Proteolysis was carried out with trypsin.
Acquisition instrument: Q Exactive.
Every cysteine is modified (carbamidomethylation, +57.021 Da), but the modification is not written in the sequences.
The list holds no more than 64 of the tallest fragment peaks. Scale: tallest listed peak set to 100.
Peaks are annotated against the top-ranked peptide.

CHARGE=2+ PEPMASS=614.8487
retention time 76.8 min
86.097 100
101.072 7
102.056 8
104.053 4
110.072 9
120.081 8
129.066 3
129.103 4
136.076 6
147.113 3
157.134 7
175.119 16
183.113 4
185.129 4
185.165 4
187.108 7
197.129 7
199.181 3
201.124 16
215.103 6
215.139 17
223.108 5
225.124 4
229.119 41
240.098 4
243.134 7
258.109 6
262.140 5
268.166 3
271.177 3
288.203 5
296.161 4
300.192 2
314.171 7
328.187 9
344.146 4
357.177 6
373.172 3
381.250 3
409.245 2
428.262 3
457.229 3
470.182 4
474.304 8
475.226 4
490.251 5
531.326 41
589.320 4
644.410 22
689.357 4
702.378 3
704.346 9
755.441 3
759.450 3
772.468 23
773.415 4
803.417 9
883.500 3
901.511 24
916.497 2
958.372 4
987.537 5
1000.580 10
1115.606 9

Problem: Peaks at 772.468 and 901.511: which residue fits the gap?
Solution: A gap of 129.043 fits glutamate (E), residue mass 129.043.

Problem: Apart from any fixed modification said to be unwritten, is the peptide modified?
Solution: No, nothing to report.

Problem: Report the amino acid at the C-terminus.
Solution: R, that is, arginine.

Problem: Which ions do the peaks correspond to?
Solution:
y1 +R	175.119
y2 +L	288.203
y4 +SV	474.304
y5 +G	531.326
y6 +I	644.410
y7 +Q	772.468
y8 +E	901.511
y9 +V	1000.580
y10 +D	1115.606
b2 +ID	229.119
b3 +V	328.187
b4 +E	457.229
y2-NH3	271.177
y7-NH3	755.441
y8-H2O	883.500
a2	201.124
a3	300.192
int(SV)	187.108
int(DV)	215.103
int(EQ-H2O)	240.098
int(EQ)	258.109
int(DVE)	344.146
int(VEQ)	357.177
imm. L/I	86.097
imm. Q	101.072
imm. E	102.056

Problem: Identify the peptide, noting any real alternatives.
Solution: IDVEQIGSVLR (confidence 0.99)

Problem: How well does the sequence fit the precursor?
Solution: The m/z calculates to 614.8484, so the error is +0.4 ppm.

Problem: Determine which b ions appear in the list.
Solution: b2, b3 and b4.

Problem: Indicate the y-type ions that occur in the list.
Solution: y1, y2, y4, y5, y6, y7, y8, y9 and y10.